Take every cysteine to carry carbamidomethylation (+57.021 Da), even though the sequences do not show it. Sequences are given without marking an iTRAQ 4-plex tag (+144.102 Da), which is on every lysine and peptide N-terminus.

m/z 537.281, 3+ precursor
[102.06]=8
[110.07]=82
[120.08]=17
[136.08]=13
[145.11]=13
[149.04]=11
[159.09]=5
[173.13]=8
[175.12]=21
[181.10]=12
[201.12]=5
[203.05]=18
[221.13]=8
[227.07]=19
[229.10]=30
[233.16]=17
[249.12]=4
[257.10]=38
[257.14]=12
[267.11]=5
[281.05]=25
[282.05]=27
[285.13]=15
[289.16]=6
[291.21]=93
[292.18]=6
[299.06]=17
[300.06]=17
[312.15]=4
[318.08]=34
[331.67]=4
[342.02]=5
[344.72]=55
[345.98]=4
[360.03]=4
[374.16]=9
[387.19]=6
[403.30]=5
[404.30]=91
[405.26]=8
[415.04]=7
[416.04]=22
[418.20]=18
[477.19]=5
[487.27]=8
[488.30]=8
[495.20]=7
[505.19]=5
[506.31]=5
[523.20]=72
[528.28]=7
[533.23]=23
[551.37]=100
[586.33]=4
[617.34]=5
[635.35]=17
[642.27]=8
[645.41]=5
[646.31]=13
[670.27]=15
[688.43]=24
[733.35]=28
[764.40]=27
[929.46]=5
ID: FLTEELSLDQDR
Certainty: highly likely, 90%
Mods: only the fixed ones | Elemental formula: C67[13C]3H112N17[15N]O25 | Calculated monoisotopic mass: 1608.8117 Da | Matched intensity: 18% | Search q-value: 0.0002 | Order not fixed by the main ion series: Q10-D11
Assigned peaks:
| m/z | ion |
|---|---|
| 733.35 | y6 |
| 764.40 | b5 |
| 533.23 | y4 |
| 175.12 | y1 |
| 418.20 | y3 |
| 120.08 | F immonium |
| 635.35 | b4 |
| 646.31 | y5 |
| 145.11 | tag ion |
| 102.06 | E immonium |
| 405.26 | b2 |
| 488.30 | b3-H2O |
| 292.18 | b1 |
| 617.34 | b4-H2O |
| 506.31 | b3 |

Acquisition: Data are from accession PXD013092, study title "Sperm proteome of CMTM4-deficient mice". Taxonomy: Mus musculus. Experimental condition: material: sperm; itraq mix: Cmtm4 knockout and wild type. Digestion protease: trypsin. Data were collected on Q Exactive.